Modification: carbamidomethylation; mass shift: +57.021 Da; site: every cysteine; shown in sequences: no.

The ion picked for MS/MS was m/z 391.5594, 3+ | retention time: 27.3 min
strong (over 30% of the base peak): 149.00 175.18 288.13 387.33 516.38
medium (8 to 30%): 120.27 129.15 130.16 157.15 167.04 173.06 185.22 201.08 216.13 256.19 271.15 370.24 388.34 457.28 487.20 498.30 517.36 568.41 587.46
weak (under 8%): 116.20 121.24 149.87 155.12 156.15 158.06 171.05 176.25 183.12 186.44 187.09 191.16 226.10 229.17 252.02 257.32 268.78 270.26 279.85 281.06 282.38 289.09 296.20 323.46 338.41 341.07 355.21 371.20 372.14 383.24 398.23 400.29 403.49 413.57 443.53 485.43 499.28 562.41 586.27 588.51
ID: SKALGEAEVLR (confidence 99%)
Modifications: none
Elemental formula: C50H89N15O17
Calculated monoisotopic mass: 1171.6561 Da
Mass error: +0.2 ppm
Share of listed intensity explained: 41%
Cleavages seen: 8 of 10
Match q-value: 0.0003
Order not shown by the fragments: S1-K2, A3-L4
Annotated peaks: 157.15 -> y1-H2O, 175.18 -> y1, 216.13 -> b2, 271.15 -> y2-NH3, 288.13 -> y2, 370.24 -> y3-NH3, 387.33 -> y3, 388.34 -> y3+i, 400.29 -> b4, 457.28 -> b5, 498.30 -> y4-H2O, 499.28 -> y4-H2O+i, 516.38 -> y4, 517.36 -> y4+i, 568.41 -> b6-H2O, 587.46 -> y5, 588.51 -> y5+i

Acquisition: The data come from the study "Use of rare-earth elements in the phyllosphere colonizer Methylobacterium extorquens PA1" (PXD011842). The sample comes from Methylorubrum extorquens PA1. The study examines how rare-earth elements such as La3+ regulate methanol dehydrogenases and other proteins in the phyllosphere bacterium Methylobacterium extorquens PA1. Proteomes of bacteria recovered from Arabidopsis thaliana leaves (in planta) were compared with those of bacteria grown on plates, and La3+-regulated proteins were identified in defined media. Conditions of this sample: strain: PA1; material: bacterial cells. Proteins were digested with trypsin. These are HCD spectra acquired on Orbitrap Fusion. Fragment masses are of low resolution, good to about 0.5 m/z.